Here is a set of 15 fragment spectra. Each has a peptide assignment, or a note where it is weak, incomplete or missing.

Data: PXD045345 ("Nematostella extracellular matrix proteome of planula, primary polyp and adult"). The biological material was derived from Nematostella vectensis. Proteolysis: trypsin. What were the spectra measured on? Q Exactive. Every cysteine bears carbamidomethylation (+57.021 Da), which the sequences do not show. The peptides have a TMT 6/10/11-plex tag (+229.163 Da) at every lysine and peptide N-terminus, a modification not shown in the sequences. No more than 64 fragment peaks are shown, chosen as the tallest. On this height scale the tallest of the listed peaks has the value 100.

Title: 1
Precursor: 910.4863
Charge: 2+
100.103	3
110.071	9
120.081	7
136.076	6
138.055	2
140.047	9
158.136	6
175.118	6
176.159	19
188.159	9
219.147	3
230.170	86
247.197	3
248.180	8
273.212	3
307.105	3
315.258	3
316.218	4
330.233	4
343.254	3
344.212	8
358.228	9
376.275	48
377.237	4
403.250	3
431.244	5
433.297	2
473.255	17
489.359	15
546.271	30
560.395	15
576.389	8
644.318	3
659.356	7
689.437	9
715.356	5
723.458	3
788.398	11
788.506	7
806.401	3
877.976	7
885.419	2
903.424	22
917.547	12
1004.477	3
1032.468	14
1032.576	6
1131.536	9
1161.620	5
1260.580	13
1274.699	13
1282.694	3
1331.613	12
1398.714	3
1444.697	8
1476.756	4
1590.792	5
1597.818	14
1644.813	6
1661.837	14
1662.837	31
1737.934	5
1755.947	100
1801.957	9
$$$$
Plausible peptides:
  QDGGGAM[+15.9949]SFFSLK picked at isotope +1 (0.90)
Elemental formula: C75[13C]8H129N17[15N]2O24S; Share of listed intensity explained: 31%; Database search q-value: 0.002; Protein match: Uncharacterized protein (NEMVEDRAFT_v1g190388, A7SJC7); Observed mass: 1818.958 Da (M+1 peak)
Matched peaks:
376.275 → y(1)
489.359 → y(2)
576.389 → y(3)
723.458 → y(4)
358.228 → b(1)
473.255 → b(2)
644.318 → b(5)
715.356 → b(6)
1282.694 → y(11)-CH4SO
1444.697 → y(12)-NH3
885.419 → b(8)-CH4SO
330.233 → a(1)
877.976 → parent-CH4SO^2
120.081 → immonium F
230.170 → tag ion

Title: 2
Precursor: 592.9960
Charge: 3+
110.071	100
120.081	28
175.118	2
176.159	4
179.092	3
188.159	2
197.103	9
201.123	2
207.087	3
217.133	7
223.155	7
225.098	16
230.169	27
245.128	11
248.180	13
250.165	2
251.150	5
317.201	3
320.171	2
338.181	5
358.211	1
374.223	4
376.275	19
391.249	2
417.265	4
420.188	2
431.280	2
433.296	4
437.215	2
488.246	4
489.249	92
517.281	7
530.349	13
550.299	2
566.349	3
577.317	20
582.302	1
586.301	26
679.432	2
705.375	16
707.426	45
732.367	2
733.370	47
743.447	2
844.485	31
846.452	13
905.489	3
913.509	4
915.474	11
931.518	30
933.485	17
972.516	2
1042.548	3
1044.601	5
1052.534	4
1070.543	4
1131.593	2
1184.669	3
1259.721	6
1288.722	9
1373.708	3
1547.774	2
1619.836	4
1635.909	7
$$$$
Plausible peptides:
  SGDPFISHLW[+31.9898]K (0.90)
Elemental formula: C77[13C]8H127N17[15N]2O22; Share of listed intensity explained: 86%; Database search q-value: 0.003; Protein match: Myosin motor domain-containing protein (NEMVEDRAFT_v1g4553, A7RUF9); Observed mass: 1775.966 Da
Matched peaks:
376.275 → y(1)
707.426 → y(3)
844.485 → y(4)
931.518 → y(5)
1044.601 → y(6)
1288.722 → y(8)
317.201 → b(1)
374.223 → b(2)
489.249 → b(3)
586.301 → b(4)
733.370 → b(5)
846.452 → b(6)
933.485 → b(7)
1070.543 → b(8)
577.317 → y(2)-NH3
913.509 → y(5)-H2O
915.474 → b(7)-H2O
1052.534 → b(8)-H2O
705.375 → a(5)
905.489 → a(7)
1042.548 → a(8)
197.103 → int. SH-CO
201.123 → int. IS
207.087 → int. SH-H2O
217.133 → int. PF-CO
223.155 → int. HL-CO
225.098 → int. SH
245.128 → int. PF
251.150 → int. HL
320.171 → int. ISH-H2O
338.181 → int. ISH
358.211 → int. PFI
582.302 → int. PFISH
110.071 → immonium H
120.081 → immonium F
230.169 → tag ion

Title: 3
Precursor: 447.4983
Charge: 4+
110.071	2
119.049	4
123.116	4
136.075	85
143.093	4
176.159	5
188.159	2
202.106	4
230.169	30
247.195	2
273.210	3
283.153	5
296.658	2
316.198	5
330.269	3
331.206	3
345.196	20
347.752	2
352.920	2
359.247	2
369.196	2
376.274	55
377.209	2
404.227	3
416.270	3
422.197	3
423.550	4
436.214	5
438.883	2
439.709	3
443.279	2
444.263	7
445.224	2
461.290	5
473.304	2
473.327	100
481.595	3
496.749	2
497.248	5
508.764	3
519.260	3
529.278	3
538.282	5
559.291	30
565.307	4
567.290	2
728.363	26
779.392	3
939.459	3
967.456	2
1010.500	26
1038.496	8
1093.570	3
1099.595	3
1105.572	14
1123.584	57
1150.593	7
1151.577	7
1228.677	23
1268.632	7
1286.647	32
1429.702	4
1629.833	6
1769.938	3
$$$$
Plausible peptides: unassigned
Observed mass: 1785.964 Da

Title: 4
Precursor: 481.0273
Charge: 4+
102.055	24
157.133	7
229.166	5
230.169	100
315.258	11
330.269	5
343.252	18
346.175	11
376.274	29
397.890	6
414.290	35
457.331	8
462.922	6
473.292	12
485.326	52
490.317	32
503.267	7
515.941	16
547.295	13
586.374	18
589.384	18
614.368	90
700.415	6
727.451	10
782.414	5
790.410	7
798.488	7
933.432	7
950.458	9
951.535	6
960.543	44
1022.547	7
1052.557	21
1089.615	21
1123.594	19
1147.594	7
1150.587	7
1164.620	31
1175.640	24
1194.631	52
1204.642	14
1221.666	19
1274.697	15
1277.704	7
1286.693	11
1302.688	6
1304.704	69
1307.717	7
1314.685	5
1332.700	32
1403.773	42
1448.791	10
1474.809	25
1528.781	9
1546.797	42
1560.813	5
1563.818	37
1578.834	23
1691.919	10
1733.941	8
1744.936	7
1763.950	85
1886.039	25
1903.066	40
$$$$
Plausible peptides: not identified
Observed mass: 1920.080 Da

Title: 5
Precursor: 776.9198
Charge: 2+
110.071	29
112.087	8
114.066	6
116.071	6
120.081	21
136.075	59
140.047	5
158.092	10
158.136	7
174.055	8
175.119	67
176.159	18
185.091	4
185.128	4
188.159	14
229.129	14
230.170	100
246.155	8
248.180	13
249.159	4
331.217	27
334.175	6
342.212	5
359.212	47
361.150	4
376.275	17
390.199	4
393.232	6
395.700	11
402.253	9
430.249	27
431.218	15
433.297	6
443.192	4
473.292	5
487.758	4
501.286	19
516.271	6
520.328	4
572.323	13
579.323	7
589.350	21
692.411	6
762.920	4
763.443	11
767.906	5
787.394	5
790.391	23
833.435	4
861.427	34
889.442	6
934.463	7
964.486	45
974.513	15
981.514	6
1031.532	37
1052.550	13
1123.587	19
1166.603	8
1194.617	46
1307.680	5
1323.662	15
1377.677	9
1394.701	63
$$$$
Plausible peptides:
  EAAAW[+31.9898]ALGYIAR (0.90)
Elemental formula: C68[13C]4H110N17[15N]O20; Share of listed intensity explained: 63%; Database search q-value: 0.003; Protein match: Sperm-associated antigen 6 (NEMVEDRAFT_v1g184716, A7S260); Observed mass: 1551.825 Da
Matched peaks:
175.119 → y(1)
246.155 → y(2)
579.323 → y(5)
692.411 → y(6)
763.443 → y(7)
981.514 → y(8)
1052.550 → y(9)
1123.587 → y(10)
359.212 → b(1)
430.249 → b(2)
501.286 → b(3)
572.323 → b(4)
790.391 → b(5)
861.427 → b(6)
974.513 → b(7)
1031.532 → b(8)
1307.680 → b(10)
158.092 → y(1)-NH3
229.129 → y(2)-NH3
342.212 → y(3)-NH3
964.486 → y(8)-NH3
331.217 → a(1)
402.253 → a(2)
473.292 → a(3)
833.435 → a(6)
767.906 → parent-H2O^2
185.128 → int. AL
334.175 → int. LGY
361.150 → int. AAW[+31.9898]
112.087 → immonium R-NH3
136.075 → immonium Y
230.170 → tag ion

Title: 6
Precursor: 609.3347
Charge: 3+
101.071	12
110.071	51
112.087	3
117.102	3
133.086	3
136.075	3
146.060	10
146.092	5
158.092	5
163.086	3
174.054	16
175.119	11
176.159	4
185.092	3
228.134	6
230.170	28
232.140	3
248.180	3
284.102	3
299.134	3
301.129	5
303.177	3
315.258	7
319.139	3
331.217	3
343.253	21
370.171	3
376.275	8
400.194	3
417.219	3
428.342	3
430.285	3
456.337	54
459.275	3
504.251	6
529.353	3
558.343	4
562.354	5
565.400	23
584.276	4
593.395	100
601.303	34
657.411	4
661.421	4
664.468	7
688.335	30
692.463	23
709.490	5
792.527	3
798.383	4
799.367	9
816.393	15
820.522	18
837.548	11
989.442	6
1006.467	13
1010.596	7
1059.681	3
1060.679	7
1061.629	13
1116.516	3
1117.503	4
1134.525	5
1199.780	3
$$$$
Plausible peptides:
  ILHVQW[+3.9949]QSPSNAGR (0.90)
Elemental formula: C77[13C]4H129N24[15N]O23; Share of listed intensity explained: 80%; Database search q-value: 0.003; Protein match: Neogenin/DCC (A0A0A7LUI7); Observed mass: 1824.982 Da
Matched peaks:
175.119 → y(1)
232.140 → y(2)
303.177 → y(3)
417.219 → y(4)
504.251 → y(5)
601.303 → y(6)
688.335 → y(7)
816.393 → y(8)
1006.467 → y(9)
1134.525 → y(10)
343.253 → b(1)
456.337 → b(2)
593.395 → b(3)
692.463 → b(4)
820.522 → b(5)
1010.596 → b(6)
158.092 → y(1)-NH3
400.194 → y(4)-NH3
584.276 → y(6)-NH3
798.383 → y(8)-H2O
799.367 → y(8)-NH3
989.442 → y(9)-NH3
1116.516 → y(10)-H2O
1117.503 → y(10)-NH3
315.258 → a(1)
428.342 → a(2)
565.400 → a(3)
664.468 → a(4)
792.527 → a(5)
185.092 → int. SP
228.134 → int. VQ
299.134 → int. PSN
319.139 → int. QW[+3.9949]
370.171 → int. PSNA
101.071 → immonium Q
110.071 → immonium H
112.087 → immonium R-NH3
230.170 → tag ion

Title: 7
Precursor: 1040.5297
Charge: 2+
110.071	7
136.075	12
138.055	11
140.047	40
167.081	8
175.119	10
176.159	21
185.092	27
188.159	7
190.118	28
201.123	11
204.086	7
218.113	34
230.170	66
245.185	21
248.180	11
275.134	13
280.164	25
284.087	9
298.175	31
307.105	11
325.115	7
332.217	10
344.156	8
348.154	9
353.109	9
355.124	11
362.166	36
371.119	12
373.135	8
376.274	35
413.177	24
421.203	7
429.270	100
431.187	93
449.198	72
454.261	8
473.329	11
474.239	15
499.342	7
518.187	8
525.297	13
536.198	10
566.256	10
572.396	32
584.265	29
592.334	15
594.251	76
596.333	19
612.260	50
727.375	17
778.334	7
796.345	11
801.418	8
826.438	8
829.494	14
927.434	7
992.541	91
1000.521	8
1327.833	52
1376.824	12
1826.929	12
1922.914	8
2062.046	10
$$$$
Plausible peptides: none found
Observed mass: 2079.045 Da

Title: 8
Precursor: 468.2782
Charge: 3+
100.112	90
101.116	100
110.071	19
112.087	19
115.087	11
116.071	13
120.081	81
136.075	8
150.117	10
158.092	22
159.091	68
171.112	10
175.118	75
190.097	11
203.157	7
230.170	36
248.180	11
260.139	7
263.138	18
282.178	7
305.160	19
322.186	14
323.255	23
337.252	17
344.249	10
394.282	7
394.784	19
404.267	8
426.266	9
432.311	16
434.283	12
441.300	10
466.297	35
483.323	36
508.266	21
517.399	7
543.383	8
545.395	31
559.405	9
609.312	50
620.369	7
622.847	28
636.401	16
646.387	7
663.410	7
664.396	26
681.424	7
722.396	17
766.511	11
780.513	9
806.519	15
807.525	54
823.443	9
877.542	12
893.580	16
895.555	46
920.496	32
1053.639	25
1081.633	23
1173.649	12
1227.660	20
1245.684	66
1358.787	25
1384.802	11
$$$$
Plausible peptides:
  PRPTITWFR (0.99)
Elemental formula: C64[13C]4H104N17[15N]O14; Share of listed intensity explained: 46%; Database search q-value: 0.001; Protein match: Ig-like domain-containing protein (NEMVEDRAFT_v1g384, A7SVH4); Observed mass: 1401.813 Da
Matched peaks:
175.118 → y(1)
322.186 → y(2)
508.266 → y(3)
609.312 → y(4)
305.160 → y(4)^2
722.396 → y(5)
823.443 → y(6)
920.496 → y(7)
483.323 → b(2)
681.424 → b(4)
895.555 → b(6)
1081.633 → b(7)
158.092 → y(1)-NH3
466.297 → b(2)-NH3
282.178 → b(3)-NH3^2
663.410 → b(4)-H2O
664.396 → b(4)-NH3
877.542 → b(6)-H2O
1053.639 → a(7)
112.087 → immonium R-NH3
120.081 → immonium F
159.091 → immonium W
230.170 → tag ion

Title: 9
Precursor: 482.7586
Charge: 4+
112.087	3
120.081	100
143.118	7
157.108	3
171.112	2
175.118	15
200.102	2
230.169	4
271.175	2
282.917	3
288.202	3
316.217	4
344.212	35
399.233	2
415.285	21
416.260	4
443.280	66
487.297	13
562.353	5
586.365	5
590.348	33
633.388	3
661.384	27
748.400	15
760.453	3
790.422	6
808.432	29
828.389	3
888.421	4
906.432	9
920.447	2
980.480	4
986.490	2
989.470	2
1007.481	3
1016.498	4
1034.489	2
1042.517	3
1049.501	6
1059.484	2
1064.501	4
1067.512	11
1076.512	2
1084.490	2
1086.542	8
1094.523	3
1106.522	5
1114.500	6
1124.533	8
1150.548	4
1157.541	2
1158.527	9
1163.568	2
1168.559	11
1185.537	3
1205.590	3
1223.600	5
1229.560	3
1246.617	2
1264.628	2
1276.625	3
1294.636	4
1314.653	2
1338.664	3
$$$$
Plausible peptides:
  NVFAVTSGDALVAQLR with a calcium ion in place of two protons (+37.947 Da) (unlocalised) (0.90)
Protein match: Uncharacterized protein (NEMVEDRAFT_v1g207295, A7S5X4); Observed mass: 1927.005 Da
Matched peaks:
175.118 → y(1)
288.202 → y(2)
416.260 → y(3)
487.297 → y(4)
586.365 → y(5)
980.480 → y(9)
1067.512 → y(10)
1168.559 → y(11)
1338.664 → y(13)
344.212 → b(1)
443.280 → b(2)
590.348 → b(3)
661.384 → b(4)
760.453 → b(5)
1158.527 → b(9)
1229.560 → b(10)
157.108 → y(1)-H2O
271.175 → y(2)-NH3
399.233 → y(3)-NH3
906.432 → y(8)-NH3
1049.501 → y(10)-H2O
1150.548 → y(11)-H2O
316.217 → a(1)
415.285 → a(2)
562.353 → a(3)
633.388 → a(4)
143.118 → int. AV-CO
171.112 → int. AV
200.102 → int. AQ
112.087 → immonium R-NH3
120.081 → immonium F
230.169 → tag ion

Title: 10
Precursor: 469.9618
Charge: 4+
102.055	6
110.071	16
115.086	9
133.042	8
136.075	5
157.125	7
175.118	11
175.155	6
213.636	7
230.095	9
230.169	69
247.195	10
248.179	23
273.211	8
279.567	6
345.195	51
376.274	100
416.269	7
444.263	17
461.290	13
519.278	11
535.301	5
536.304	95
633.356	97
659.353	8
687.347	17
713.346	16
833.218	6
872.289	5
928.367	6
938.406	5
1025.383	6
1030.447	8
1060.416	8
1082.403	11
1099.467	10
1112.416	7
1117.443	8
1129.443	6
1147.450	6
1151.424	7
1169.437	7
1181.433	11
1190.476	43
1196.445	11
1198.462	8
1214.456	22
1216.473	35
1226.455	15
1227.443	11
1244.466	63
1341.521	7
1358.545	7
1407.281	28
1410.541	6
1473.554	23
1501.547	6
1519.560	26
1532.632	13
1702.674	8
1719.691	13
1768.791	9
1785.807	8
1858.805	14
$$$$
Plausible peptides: not identified
Observed mass: 1875.818 Da

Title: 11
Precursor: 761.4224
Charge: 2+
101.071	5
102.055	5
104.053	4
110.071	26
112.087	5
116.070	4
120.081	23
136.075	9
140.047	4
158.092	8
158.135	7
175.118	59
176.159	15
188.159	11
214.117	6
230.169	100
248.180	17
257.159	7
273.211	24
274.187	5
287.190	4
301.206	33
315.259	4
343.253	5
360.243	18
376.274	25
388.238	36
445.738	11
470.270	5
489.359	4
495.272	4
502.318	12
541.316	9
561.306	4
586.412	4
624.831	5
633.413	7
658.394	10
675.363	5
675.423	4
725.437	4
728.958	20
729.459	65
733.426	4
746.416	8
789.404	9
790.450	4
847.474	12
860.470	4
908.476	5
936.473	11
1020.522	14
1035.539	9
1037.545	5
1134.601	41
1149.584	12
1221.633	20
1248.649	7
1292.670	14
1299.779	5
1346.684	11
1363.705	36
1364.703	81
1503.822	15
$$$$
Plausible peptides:
  ASPW[+3.9949]GGFVNVVR (0.90)
Elemental formula: C67[13C]4H109N18[15N]O18; Share of listed intensity explained: 50%; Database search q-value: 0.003; Protein match: Uncharacterized protein (NEMVEDRAFT_v1g233305, A7SK16); Observed mass: 1520.830 Da
Matched peaks:
175.118 → y(1)
274.187 → y(2)
733.426 → y(6)
790.450 → y(7)
847.474 → y(8)
1037.545 → y(9)
1134.601 → y(10)
1221.633 → y(11)
301.206 → b(1)
388.238 → b(2)
675.363 → b(4)
789.404 → b(6)
936.473 → b(7)
1035.539 → b(8)
1149.584 → b(9)
1248.649 → b(10)
158.092 → y(1)-NH3
257.159 → y(2)-NH3
470.270 → y(4)-NH3
1020.522 → y(9)-NH3
273.211 → a(1)
360.243 → a(2)
908.476 → a(7)
112.087 → immonium R-NH3
120.081 → immonium F
230.169 → tag ion

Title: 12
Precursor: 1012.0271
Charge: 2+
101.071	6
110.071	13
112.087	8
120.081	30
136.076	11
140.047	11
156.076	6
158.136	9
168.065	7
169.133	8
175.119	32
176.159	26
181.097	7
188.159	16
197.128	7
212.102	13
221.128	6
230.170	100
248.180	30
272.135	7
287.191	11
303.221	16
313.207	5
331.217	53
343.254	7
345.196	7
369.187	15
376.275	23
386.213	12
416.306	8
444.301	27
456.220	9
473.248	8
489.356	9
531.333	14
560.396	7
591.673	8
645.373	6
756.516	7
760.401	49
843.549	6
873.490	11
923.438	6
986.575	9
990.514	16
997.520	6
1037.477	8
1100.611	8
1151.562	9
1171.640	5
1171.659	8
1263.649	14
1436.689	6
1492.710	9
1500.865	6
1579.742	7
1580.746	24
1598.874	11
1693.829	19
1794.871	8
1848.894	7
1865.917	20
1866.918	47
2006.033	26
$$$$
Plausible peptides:
  TLSGGDIINAMTFSPNR (0.99)
Elemental formula: C84[13C]4H144N23[15N]O28S; Share of listed intensity explained: 50%; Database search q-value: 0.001; Observed mass: 2022.040 Da
Matched peaks:
175.119 → y(1)
386.213 → y(3)
473.248 → y(4)
923.438 → y(8)
1037.477 → y(9)
1263.649 → y(11)
1492.710 → y(14)
1579.742 → y(15)
331.217 → b(1)
444.301 → b(2)
531.333 → b(3)
645.373 → b(5)
760.401 → b(6)
873.490 → b(7)
986.575 → b(8)
1100.611 → b(9)
1171.659 → b(10)
272.135 → y(2)-NH3
369.187 → y(3)-NH3
456.220 → y(4)-NH3
303.221 → a(1)
416.306 → a(2)
112.087 → immonium R-NH3
120.081 → immonium F
230.170 → tag ion

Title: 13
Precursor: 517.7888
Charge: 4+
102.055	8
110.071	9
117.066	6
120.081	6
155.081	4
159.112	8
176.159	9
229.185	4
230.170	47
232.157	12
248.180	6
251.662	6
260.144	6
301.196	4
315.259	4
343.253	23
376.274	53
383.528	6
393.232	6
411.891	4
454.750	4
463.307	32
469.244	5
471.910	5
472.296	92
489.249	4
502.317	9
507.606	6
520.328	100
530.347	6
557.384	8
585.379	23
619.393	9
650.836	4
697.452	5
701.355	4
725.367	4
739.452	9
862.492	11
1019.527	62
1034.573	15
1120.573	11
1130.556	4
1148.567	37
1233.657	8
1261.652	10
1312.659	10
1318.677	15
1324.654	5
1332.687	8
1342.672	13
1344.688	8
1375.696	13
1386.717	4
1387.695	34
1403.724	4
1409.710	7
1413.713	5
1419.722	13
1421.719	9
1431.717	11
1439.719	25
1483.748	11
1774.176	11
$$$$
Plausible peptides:
  LEIPGLEELTSVGSK plus a potassium ion in place of a proton (+37.956 Da), site not determined (0.90)
Protein match: beta-N-acetylhexosaminidase (NEMVEDRAFT_v1g200451, A7RQ54); Observed mass: 2067.126 Da
Matched peaks:
376.274 → y(1)
463.307 → y(2)
232.157 → y(2)^2
520.328 → y(3)
619.393 → y(4)
1386.717 → y(11)
1483.748 → y(12)
343.253 → b(1)
472.296 → b(2)
585.379 → b(3)
739.452 → b(5)
1019.527 → b(7)
1148.567 → b(8)
1261.652 → b(9)
502.317 → y(3)-H2O
251.662 → y(3)-H2O^2
301.196 → y(4)-H2O^2
1312.659 → y(10)-NH3
1130.556 → b(8)-H2O
1344.688 → b(10)-H2O
1431.717 → b(11)-H2O
315.259 → a(1)
557.384 → a(3)
1034.573 → parent^2
155.081 → int. PG
102.055 → immonium E
230.170 → tag ion

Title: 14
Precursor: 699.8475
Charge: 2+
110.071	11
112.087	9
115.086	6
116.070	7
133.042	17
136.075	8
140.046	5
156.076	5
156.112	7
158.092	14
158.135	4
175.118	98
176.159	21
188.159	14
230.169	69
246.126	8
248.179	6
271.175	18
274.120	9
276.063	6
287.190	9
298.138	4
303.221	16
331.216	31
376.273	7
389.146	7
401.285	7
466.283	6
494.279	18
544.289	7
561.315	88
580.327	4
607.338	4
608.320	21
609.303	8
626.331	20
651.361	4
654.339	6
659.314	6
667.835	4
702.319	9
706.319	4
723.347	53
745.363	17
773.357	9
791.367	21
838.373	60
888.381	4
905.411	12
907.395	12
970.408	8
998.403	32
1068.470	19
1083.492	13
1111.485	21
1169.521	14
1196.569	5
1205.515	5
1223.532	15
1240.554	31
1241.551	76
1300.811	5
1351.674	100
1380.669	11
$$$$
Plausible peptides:
  TYNN[+0.9840]DCLLR (0.98)
Elemental formula: C56[13C]4H96N15[15N]O20S; Share of listed intensity explained: 62%; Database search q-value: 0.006; Protein match: Kazal-like domain-containing protein (NEMVEDRAFT_v1g107573, A7S7E5); Observed mass: 1397.680 Da
Matched peaks:
175.118 → y(1)
401.285 → y(3)
561.315 → y(4)
791.367 → y(6)
905.411 → y(7)
1068.470 → y(8)
331.216 → b(1)
494.279 → b(2)
608.320 → b(3)
723.347 → b(4)
838.373 → b(5)
998.403 → b(6)
1111.485 → b(7)
158.092 → y(1)-NH3
271.175 → y(2)-NH3
544.289 → y(4)-NH3
659.314 → y(5)-NH3
773.357 → y(6)-H2O
888.381 → y(7)-NH3
706.319 → b(4)-NH3
303.221 → a(1)
466.283 → a(2)
580.327 → a(3)
970.408 → a(6)
1083.492 → a(7)
246.126 → int. CL-CO
274.120 → int. CL
276.063 → int. DC
389.146 → int. DCL
112.087 → immonium R-NH3
133.042 → immonium C(cam)
136.075 → immonium Y
230.169 → tag ion

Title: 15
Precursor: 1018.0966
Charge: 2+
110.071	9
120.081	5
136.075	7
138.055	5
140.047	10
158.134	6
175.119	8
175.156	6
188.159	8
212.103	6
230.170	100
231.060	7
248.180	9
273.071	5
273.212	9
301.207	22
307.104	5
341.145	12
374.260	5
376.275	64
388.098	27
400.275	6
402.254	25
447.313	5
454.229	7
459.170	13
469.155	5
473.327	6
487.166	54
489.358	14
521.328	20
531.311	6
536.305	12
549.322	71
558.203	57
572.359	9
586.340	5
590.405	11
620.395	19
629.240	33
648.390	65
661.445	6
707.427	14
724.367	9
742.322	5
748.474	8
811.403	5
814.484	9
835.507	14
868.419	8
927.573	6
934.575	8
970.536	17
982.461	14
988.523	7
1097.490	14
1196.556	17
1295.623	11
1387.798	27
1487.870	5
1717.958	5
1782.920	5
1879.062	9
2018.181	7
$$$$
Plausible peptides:
  GITAIELATGTAPYAK (0.85)
Elemental formula: C87[13C]8H157N19[15N]2O27; Share of listed intensity explained: 23%; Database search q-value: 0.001; Protein match: non-specific serine/threonine protein kinase (NEMVEDRAFT_v1g130600, A7ST31); Observed mass: 2034.179 Da
Matched peaks:
376.275 → y(1)
447.313 → y(2)
707.427 → y(4)
400.275 → b(2)
572.359 → b(4)
814.484 → b(6)
927.573 → b(7)
473.327 → a(3)
136.075 → immonium Y
230.170 → tag ion